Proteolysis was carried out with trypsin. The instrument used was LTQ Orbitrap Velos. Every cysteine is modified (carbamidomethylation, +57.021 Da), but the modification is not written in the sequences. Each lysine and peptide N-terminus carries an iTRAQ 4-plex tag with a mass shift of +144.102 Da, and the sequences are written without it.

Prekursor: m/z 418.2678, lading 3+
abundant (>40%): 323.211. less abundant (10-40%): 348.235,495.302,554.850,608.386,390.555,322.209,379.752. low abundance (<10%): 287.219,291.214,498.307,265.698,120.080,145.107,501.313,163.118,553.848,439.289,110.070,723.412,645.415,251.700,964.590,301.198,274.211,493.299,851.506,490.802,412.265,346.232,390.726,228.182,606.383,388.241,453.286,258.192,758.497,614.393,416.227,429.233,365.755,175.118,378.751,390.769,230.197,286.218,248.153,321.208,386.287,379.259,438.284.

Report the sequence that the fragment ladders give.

Neutral precursor mass: 1251.782 Da, from m/z 418.2678 at charge 3+.

The y series is read from the C-terminus and starts from water plus a proton (19.018):
y1 291.214: +272.196 = K(+144.10)
y2 348.235: +57.021 = G
y3 495.302: +147.067 = F
y4 608.386: +113.084 = L/I
y5 723.412: +115.026 = D
What remains between the final y ion and the whole peptide (MH+)? 529.38 = a gap that could be K(+144.10) + L/I, after taking off the terminal +144.10

The b ladder begins at 1.007 (a proton) and is read from the N-terminus:
b1 258.192: +257.185 = L/I with the terminal +144.10
b3 645.415: +387.223 = a gap that could be D + K(+144.10)
b4 758.497: +113.082 = L/I
From the final b ion to the whole peptide (MH+ minus water): 476.28 = a gap, left open

The complement of y 723.412 lies 272.19 from b 258.192: K(+144.10)

Peptide match LKDLFGK; calc. mass 1251.792 Da. Caveat: nothing in these steps tells L from I.

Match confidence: firm, 99%
Fragment matches: [(120.080, "Imm-F"), (145.107, "tag ion"), (230.197, "a1+"), (248.153, "y3++"), (258.192, "b1+"), (265.698, "b2++"), (291.214, "y1+"), (323.211, "b3++"), (348.235, "y2+"), (379.752, "b4++"), (412.265, "prec-H2O+++"), (453.286, "b5++"), (495.302, "y3+"), (498.307, "y6++"), (501.313, "internal KDL"), (608.386, "y4+"), (645.415, "b3+"), (723.412, "y5+"), (758.497, "b4+")]